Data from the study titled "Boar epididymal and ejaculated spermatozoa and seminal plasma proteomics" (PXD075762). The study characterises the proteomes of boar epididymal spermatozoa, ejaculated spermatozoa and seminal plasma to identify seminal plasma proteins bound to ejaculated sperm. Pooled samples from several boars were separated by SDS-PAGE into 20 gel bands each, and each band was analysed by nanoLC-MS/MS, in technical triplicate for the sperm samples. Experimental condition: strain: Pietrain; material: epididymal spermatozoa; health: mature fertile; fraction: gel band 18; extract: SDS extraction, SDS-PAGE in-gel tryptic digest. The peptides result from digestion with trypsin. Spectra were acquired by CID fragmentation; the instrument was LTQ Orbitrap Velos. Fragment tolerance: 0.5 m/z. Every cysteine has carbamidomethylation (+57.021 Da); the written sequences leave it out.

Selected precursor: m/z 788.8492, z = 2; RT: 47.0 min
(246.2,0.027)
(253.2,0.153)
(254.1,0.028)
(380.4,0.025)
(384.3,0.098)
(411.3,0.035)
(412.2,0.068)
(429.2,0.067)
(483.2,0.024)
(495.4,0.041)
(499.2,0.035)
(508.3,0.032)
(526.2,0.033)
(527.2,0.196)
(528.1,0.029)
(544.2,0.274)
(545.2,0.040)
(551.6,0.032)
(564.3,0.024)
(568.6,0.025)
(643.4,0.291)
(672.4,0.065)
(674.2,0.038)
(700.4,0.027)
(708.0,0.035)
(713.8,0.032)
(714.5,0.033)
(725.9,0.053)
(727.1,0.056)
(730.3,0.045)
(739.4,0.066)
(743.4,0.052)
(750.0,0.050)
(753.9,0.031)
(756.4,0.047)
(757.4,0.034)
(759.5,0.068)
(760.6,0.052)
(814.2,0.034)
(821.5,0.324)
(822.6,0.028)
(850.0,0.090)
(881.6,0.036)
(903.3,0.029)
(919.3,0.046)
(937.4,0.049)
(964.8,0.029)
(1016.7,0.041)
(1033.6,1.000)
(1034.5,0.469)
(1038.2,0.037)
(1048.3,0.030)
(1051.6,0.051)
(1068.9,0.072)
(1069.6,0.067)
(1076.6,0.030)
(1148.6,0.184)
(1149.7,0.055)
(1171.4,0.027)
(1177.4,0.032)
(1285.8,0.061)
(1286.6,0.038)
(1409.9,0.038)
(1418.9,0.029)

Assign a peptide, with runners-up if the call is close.
* CMHDPDYEQLLR (99%)

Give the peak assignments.
m/z 384.3: y3-NH3
m/z 429.2: b3
m/z 526.2: b4-H2O
m/z 527.2: b4-NH3
m/z 528.1: b4-NH3 M+1
m/z 544.2: b4
m/z 545.2: b4 M+1
m/z 643.4: y10^2
m/z 756.4: b6
m/z 821.5: y6
m/z 822.6: y6 M+1
m/z 919.3: b7
m/z 1033.6: y8
m/z 1034.5: y8 M+1
m/z 1048.3: b8
m/z 1148.6: y9
m/z 1149.7: y9 M+1
m/z 1285.8: y10

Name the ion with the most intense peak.
The ion y8 accounts for m/z 1033.6: the last 8 residues (PDYEQLLR), charge 1+.